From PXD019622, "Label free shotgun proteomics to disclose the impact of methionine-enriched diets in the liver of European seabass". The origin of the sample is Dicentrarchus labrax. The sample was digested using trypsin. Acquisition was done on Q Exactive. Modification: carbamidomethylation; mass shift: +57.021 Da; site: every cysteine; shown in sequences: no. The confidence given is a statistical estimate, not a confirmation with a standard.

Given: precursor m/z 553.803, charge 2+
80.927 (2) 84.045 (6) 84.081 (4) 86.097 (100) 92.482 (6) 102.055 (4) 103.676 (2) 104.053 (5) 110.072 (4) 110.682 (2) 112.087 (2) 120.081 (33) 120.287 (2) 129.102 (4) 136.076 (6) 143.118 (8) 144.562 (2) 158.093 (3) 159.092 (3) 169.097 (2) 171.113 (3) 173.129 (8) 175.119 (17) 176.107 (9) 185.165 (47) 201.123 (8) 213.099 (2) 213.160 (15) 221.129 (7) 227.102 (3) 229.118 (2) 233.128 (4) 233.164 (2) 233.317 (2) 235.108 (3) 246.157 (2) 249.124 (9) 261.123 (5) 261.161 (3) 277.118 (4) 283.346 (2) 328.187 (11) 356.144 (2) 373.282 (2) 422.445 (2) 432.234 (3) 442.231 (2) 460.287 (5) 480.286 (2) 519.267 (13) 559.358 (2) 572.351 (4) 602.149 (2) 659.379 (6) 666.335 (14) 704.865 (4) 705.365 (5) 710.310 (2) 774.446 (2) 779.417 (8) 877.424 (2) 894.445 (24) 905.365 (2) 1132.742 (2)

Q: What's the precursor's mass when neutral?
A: 1105.591 Da, calculated as (m/z − 1.00728) × 2.

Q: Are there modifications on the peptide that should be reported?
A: No.

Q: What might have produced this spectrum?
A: LVDLFSWAR
ID confidence: 0.99

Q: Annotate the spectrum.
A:
86.097 → L/I immonium
112.087 → R-17 immonium
120.081 → F immonium
158.093 → y1-17
159.092 → W immonium
175.119 → y1
185.165 → a2
201.123 → DL-28 internal
213.160 → b2
229.118 → DL internal
233.164 → LF-28 internal
235.108 → FS internal
246.157 → y2
261.161 → LF internal
328.187 → b3
432.234 → y3
519.267 → y4
666.335 → y5
779.417 → y6
877.424 → y7-17
894.445 → y7

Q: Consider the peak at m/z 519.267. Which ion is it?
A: The peak at m/z 519.267 is assigned to y4, which represents the last 4 residues (SWAR), charge 1+.

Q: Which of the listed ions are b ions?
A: b2 and b3.